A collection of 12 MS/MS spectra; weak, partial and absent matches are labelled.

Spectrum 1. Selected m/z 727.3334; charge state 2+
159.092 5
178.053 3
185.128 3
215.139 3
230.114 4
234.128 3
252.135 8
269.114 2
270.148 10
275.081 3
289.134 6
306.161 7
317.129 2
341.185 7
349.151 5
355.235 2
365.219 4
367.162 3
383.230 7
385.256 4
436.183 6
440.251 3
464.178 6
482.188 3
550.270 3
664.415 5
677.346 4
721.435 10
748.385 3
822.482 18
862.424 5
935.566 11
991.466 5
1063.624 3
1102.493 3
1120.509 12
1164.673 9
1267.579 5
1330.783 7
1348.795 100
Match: WFEENASQS[+27.9949]TVK
Probability correct: 25%
Lower-ranked matches: WFEENAS[+27.9949]QSTVK [25%]; WFEENASQST[+27.9949]VK [20%]
Observed mass: 1452.652 Da
Annotated peaks for the leading candidate:
| m/z | ion |
|---|---|
| 159.092 | Imm-W |
| 306.161 | a2 |
| 677.346 | y6 |
| 748.385 | y7 |
| 862.424 | y8 |
| 991.466 | y9 |
| 1102.493 | y10-18 |
| 1120.509 | y10 |
| 1267.579 | y11 |

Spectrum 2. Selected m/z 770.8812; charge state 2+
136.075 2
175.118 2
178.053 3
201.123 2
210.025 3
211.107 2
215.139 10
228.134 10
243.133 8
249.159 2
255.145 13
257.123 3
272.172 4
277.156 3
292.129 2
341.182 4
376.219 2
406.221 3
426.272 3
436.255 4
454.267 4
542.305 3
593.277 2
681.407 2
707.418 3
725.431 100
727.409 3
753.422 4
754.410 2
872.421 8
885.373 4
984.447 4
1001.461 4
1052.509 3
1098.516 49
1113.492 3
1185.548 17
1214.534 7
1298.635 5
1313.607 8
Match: EILSPES[+27.9949]QSPNGVR
Probability correct: 45%
Lower-ranked matches: EILSPESQS[+27.9949]PNGVR [40%]
Observed mass: 1539.748 Da
Annotated peaks for the leading candidate:
| m/z | ion |
|---|---|
| 175.118 | y1 |
| 215.139 | a2 |
| 243.133 | b2 |
| 542.305 | y5 |
| 593.277 | y11^2+ |
| 872.421 | y8 |
| 1001.461 | y9 |
| 1098.516 | y10 |
| 1185.548 | y11 |
| 1298.635 | y12 |

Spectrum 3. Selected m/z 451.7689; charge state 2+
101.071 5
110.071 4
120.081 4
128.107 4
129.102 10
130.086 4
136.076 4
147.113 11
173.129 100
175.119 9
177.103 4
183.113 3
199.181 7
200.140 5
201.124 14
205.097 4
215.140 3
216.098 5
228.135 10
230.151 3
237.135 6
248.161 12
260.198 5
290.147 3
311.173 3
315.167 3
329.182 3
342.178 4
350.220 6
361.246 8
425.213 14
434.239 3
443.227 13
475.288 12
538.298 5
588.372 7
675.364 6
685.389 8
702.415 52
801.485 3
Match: TVNLNTIK
Probability correct: 99%
Mods: none
Calculated monoisotopic mass: 901.5233 Da
Observed mass: 901.523 Da
Specificity: one end was not made by the enzyme
Residues whose order the peaks leave open: none
Annotated peaks:
| m/z | ion |
|---|---|
| 129.102 | y1-18 |
| 130.086 | y1-17 |
| 147.113 | y1 |
| 173.129 | a2 |
| 183.113 | b2-18 |
| 200.140 | int. NL-28 |
| 201.124 | b2 |
| 215.140 | int. TI |
| 216.098 | int. NT |
| 228.135 | int. NL |
| 260.198 | y2 |
| 311.173 | int. LNT-18 |
| 315.167 | b3 |
| 329.182 | int. LNT |
| 342.178 | int. NLN |
| 361.246 | y3 |
| 443.227 | int. NLNT |
| 475.288 | y4 |
| 588.372 | y5 |
| 685.389 | y6-17 |
| 702.415 | y6 |
| 801.485 | y7 |

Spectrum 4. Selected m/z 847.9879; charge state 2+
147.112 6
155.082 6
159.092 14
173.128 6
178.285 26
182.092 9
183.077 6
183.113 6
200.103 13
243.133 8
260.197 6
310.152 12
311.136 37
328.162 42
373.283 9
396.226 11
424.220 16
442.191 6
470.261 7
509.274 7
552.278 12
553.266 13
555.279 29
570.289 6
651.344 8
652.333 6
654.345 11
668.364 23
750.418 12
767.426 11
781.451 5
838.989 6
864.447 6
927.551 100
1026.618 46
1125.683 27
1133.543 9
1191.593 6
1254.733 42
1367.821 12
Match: QAQIEVVPSAS[+27.9949]ALIIK
Probability correct: 45%
Lower-ranked matches: QAQIEVVPS[+27.9949]ASALIIK [40%]
Observed mass: 1693.961 Da
Annotated peaks for the leading candidate:
| m/z | ion |
|---|---|
| 147.112 | y1 |
| 182.092 | b2-18 |
| 183.077 | b2-17 |
| 200.103 | b2 |
| 243.133 | int. IE |
| 260.197 | y2 |
| 310.152 | b3-18 |
| 311.136 | b3-17 |
| 328.162 | b3 |
| 373.283 | y3 |
| 424.220 | b4-17 |
| 442.191 | int. PSAS[+27.9949]A |
| 470.261 | int. QIEV |
| 552.278 | b5-18 |
| 553.266 | b5-17 |
| 555.279 | int. PSAS[+27.9949]AL |
| 570.289 | b5 |
| 651.344 | b6-18 |
| 652.333 | b6-17 |
| 750.418 | b7-18 |
| 838.989 | precursor-18^2+ |
| 927.551 | y9 |
| 1026.618 | y10 |
| 1125.683 | y11 |
| 1191.593 | b12-18 |
| 1254.733 | y12 |
| 1367.821 | y13 |

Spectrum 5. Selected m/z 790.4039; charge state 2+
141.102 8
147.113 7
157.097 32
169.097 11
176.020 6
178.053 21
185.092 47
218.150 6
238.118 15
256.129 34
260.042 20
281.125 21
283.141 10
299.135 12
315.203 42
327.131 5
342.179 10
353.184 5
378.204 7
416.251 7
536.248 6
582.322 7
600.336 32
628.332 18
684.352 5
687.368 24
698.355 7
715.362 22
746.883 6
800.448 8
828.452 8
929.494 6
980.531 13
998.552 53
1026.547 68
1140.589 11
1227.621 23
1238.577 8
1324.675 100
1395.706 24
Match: SPAPSNPTLS[+27.9949]PSTPAK
Probability correct: 40%
Lower-ranked matches: SPAPSNPT[+27.9949]LSPSTPAK [40%]; SPAPSNPTLSPS[+27.9949]TPAK [5%]
Observed mass: 1578.793 Da
Annotated peaks for the leading candidate:
| m/z | ion |
|---|---|
| 141.102 | int. PA-28 |
| 147.113 | y1 |
| 157.097 | a2 |
| 169.097 | int. PA |
| 185.092 | b2 |
| 218.150 | y2 |
| 238.118 | b3-18 |
| 256.129 | b3 |
| 281.125 | int. PSN-18 |
| 299.135 | int. PSN |
| 315.203 | y3 |
| 353.184 | b4 |
| 416.251 | y4 |
| 536.248 | b6-18 |
| 582.322 | y6-18 |
| 600.336 | y6 |
| 698.355 | y14^2+ |
| 715.362 | y7 |
| 746.883 | y15^2+ |
| 828.452 | y8 |
| 929.494 | y9 |
| 1026.547 | y10 |
| 1140.589 | y11 |
| 1227.621 | y12 |
| 1324.675 | y13 |
| 1395.706 | y14 |

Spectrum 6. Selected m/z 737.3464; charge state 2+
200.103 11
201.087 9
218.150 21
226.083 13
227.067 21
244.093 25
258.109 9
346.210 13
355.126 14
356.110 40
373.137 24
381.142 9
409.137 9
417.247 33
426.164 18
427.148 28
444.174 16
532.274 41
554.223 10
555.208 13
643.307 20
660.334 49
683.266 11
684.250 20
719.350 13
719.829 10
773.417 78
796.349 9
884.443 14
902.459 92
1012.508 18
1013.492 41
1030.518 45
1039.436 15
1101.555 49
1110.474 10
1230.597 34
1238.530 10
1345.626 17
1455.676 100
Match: QDEAQELQDAQAK
Probability correct: 99%
Mods: none
Calculated monoisotopic mass: 1472.6743 Da
Observed mass: 1472.678 Da
Specificity: one end was not made by the enzyme
Residues whose order the peaks leave open: A12-K13
Annotated peaks:
| m/z | ion |
|---|---|
| 200.103 | int. AQ |
| 201.087 | int. EA |
| 218.150 | y2 |
| 226.083 | b2-18 |
| 227.067 | b2-17 |
| 244.093 | b2 |
| 258.109 | int. QE |
| 346.210 | y3 |
| 355.126 | b3-18 |
| 356.110 | b3-17 |
| 373.137 | b3 |
| 417.247 | y4 |
| 426.164 | b4-18 |
| 427.148 | b4-17 |
| 444.174 | b4 |
| 532.274 | y5 |
| 554.223 | b5-18 |
| 555.208 | b5-17 |
| 643.307 | y6-17 |
| 660.334 | y6 |
| 683.266 | b6-18 |
| 684.250 | b6-17 |
| 773.417 | y7 |
| 796.349 | b7-18 |
| 884.443 | y8-18 |
| 902.459 | y8 |
| 1012.508 | y9-18 |
| 1013.492 | y9-17 |
| 1030.518 | y9 |
| 1039.436 | b9-18 |
| 1101.555 | y10 |
| 1110.474 | b10-18 |
| 1230.597 | y11 |
| 1238.530 | b11-18 |
| 1345.626 | y12 |

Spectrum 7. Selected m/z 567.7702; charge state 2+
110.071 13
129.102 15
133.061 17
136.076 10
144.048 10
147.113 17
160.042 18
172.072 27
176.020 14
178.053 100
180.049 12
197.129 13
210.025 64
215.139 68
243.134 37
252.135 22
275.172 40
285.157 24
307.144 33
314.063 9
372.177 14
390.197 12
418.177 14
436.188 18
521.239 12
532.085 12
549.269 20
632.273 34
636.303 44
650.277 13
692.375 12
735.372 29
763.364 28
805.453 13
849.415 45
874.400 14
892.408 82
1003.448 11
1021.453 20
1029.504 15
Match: LEEIT[+27.9949]MDGAK
Probability correct: 90%
Mods: formylation on T5
Calculated monoisotopic mass: 1133.5274 Da
Observed mass: 1133.526 Da
Residues whose order the peaks leave open: G8-A9
Annotated peaks:
| m/z | ion |
|---|---|
| 129.102 | y1-18 |
| 147.113 | y1 |
| 215.139 | a2 |
| 243.134 | b2 |
| 275.172 | y3 |
| 372.177 | b3 |
| 390.197 | y4 |
| 521.239 | y5 |
| 632.273 | y6-18 |
| 650.277 | y6 |
| 763.364 | y7 |
| 874.400 | y8-18 |
| 892.408 | y8 |
| 1003.448 | y9-18 |
| 1021.453 | y9 |

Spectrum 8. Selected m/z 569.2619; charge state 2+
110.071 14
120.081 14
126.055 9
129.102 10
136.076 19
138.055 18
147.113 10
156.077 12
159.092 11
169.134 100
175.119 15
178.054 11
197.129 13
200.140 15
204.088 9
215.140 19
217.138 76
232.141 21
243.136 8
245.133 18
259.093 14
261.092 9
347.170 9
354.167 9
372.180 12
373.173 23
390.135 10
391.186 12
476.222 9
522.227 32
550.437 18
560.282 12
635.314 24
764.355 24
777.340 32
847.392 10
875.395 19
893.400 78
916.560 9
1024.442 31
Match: LMEEIMS[+27.9949]EK
Probability correct: 90%
Mods: formylation on S7
Calculated monoisotopic mass: 1136.5093 Da
Observed mass: 1136.509 Da
Residues whose order the peaks leave open: S7-E8
Annotated peaks:
| m/z | ion |
|---|---|
| 129.102 | y1-18 |
| 147.113 | y1 |
| 215.140 | int. EI-28 |
| 217.138 | a2 |
| 243.136 | int. EI |
| 245.133 | b2 |
| 259.093 | int. EE |
| 261.092 | int. ME |
| 354.167 | int. EEI-18 |
| 372.180 | int. EEI |
| 373.173 | y3-18 |
| 390.135 | int. MEE |
| 391.186 | y3 |
| 522.227 | y4 |
| 635.314 | y5 |
| 764.355 | y6 |
| 875.395 | y7-18 |
| 893.400 | y7 |
| 1024.442 | y8 |

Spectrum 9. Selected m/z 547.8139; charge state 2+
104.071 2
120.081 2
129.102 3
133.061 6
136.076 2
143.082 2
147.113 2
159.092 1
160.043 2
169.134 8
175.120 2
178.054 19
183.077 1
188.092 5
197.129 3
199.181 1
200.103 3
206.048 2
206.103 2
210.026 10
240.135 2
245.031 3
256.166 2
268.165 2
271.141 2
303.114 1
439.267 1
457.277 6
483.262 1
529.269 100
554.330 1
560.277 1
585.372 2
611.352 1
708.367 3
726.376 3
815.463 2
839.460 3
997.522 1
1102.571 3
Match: AALLS[+27.9949]GPPGVGK
Probability correct: 40%
Observed mass: 1093.613 Da
Annotated peaks:
| m/z | ion |
|---|---|
| 129.102 | y1-18 |
| 143.082 | b2 |
| 147.113 | y1 |
| 256.166 | b3 |
| 457.277 | y5 |
| 554.330 | y6 |
| 611.352 | y7 |
| 708.367 | y8-18 |
| 726.376 | y8 |
| 839.460 | y9 |

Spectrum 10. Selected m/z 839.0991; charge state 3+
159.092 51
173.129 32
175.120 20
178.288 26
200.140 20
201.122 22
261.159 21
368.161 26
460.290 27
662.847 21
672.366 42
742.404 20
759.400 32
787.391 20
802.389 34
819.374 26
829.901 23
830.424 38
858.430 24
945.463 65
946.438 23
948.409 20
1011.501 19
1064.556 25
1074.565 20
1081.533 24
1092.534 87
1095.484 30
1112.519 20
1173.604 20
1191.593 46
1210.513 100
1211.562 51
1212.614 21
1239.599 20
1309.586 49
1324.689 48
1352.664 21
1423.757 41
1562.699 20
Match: VTSVVFHPSQELVFSAS[+27.9949]PDATIR
Probability correct: 25%
Lower-ranked matches: VTSVVFHPSQELVFS[+27.9949]ASPDATIR [15%]
Observed mass: 2514.275 Da
Annotated peaks for the leading candidate:
| m/z | ion |
|---|---|
| 173.129 | a2 |
| 175.120 | y1 |
| 201.122 | b2 |
| 460.290 | y4 |
| 662.847 | b12^2+ |
| 672.366 | y6 |
| 787.391 | y7 |
| 858.430 | y8 |
| 945.463 | y9 |
| 1064.556 | b10-18 |
| 1092.534 | y10 |
| 1191.593 | y11 |
| 1324.689 | b12 |
| 1423.757 | b13 |

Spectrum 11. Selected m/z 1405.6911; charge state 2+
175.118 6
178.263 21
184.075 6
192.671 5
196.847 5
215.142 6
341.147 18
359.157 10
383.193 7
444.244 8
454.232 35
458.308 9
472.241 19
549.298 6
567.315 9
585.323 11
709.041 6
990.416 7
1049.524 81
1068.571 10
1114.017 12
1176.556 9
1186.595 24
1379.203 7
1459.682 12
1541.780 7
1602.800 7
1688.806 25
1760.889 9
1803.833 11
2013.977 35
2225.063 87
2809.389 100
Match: ADATLIPNPLDQTC[+57.0215]IHPESYDIAVR via the M+1 peak
Probability correct: 90%
Mods: carbamidomethylation on C14
Calculated monoisotopic mass: 2808.3752 Da
Observed mass: 2809.368 Da (M+1 peak)
Residues whose order the peaks leave open: A1-T4, P7-N8, P9-L10, Q12-T13, C14-I15, P17-D21, I22-V24
Annotated peaks:
| m/z | ion |
|---|---|
| 175.118 | y1 |
| 341.147 | b4-18 |
| 359.157 | b4 |
| 444.244 | a5 |
| 454.232 | b5-18 |
| 458.308 | y4 |
| 472.241 | b5 |
| 567.315 | b6-18 |
| 585.323 | b6 |
| 1049.524 | y9 |
| 1176.556 | b21^2+ |
| 1186.595 | y10 |
| 1459.682 | y12 |
| 1688.806 | y14 |
| 1760.889 | b16 |
| 1803.833 | y15 |
| 2013.977 | y17 |
| 2225.063 | y19 |
| 2809.389 | precursor |

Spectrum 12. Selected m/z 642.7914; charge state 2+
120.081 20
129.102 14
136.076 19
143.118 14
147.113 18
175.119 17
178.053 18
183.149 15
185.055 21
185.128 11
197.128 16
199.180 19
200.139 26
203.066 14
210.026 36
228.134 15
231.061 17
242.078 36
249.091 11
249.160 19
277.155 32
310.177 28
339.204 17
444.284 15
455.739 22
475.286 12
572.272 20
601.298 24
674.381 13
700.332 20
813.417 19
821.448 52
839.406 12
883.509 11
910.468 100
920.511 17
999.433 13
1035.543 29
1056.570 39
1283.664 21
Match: DSGS[+27.9949]PLQFDYK
Probability correct: 90%
Mods: formylation on S4
Calculated monoisotopic mass: 1283.5670 Da
Observed mass: 1283.568 Da
Residues whose order the peaks leave open: D1-S2, G3-S4, F8-D9
Annotated peaks:
| m/z | ion |
|---|---|
| 120.081 | Imm-F |
| 129.102 | y1-18 |
| 136.076 | Imm-Y |
| 147.113 | y1 |
| 185.055 | b2-18 |
| 203.066 | b2 |
| 242.078 | b3-18 |
| 310.177 | y2 |
| 339.204 | int. PLQ |
| 455.739 | y7^2+ |
| 572.272 | y4 |
| 601.298 | int. PLQFD |
| 700.332 | y5 |
| 813.417 | y6 |
| 910.468 | y7 |

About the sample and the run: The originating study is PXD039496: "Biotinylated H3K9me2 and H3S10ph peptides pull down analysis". Sampled organism(s): Mus musculus. Mouse spermatogonial stem cells were differentiated in vitro for 48 h by co-culture with testicular somatic cells, and lysates were used for pull-down with biotinylated histone H3 peptides. Unmodified H3, H3K9me2 and H3S10ph peptide baits (three replicates each) were compared to identify modification-specific binding proteins. Proteolytic enzyme: trypsin. MS/MS acquired on Orbitrap Fusion Lumos. These are deconvoluted peaks, so an ion of higher charge, the precursor included, can appear at its 1+ m/z.